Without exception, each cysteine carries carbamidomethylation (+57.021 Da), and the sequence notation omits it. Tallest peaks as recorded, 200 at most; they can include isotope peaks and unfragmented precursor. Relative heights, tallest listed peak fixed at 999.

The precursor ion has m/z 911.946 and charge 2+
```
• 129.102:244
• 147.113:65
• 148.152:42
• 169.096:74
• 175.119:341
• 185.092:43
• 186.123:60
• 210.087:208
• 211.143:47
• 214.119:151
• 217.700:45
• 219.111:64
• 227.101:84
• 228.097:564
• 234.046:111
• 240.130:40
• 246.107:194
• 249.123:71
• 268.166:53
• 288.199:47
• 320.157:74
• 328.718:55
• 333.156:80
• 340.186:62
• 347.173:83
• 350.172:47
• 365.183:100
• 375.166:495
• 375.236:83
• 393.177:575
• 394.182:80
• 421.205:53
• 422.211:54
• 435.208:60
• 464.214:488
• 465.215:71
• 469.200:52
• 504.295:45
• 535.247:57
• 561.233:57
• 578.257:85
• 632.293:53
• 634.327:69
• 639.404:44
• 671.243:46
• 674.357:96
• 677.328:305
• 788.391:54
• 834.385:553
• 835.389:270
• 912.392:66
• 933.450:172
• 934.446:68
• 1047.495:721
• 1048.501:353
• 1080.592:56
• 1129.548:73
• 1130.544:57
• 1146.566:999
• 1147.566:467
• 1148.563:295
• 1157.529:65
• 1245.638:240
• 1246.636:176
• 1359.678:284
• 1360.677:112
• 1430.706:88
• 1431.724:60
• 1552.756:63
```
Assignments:
y1 175.12
y2 288.20
y3 375.24
y6 674.36
y7 834.39
y8 933.45
y9 1047.50
y10 1146.57
y11 1245.64
y12 1359.68
y13 1430.71
b2 246.11
b3 393.18
b4 464.21
b5 578.26
b6 677.33
y10-NH3 1129.55
b2-H2O 228.10
b3-H2O 375.17
b5-NH3 561.23
a3 365.18
int NV-CO 186.12
int NV 214.12
int FA 219.11
int TF 249.12
int TFA 320.16
int FAN 333.16
b3 isotope 394.18
b4 isotope 465.22
y7 isotope 835.39
y8 isotope 934.45
y9 isotope 1048.50
y10-NH3 isotope 1130.54
y10 isotope 1147.57
y10 2nd isotope 1148.56
y11 isotope 1246.64
y12 isotope 1360.68
Candidate: [Carbamyl]-TTFANVVNVCGNQSIR [high, 99%]
Modified residues: carbamylation on the N-terminus | Molecular formula: C75H123N25O26S | Theoretical neutral mass: 1821.8792 Da | Species: Homo sapiens | Neutral mass: 1821.877 Da | Residues whose order the peaks leave open: T1-T2, G11-Q13

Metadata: The biological source of the sample is Homo sapiens. Sample conditions: material: lung tissue; clinical group: lung squamous cell carcinoma tumor; method: label-free LC-MS/MS, Q Exactive, basic reversed-phase fractionation; fraction: bRPLC fraction 01. Enzyme: trypsin. Dissociation method: HCD.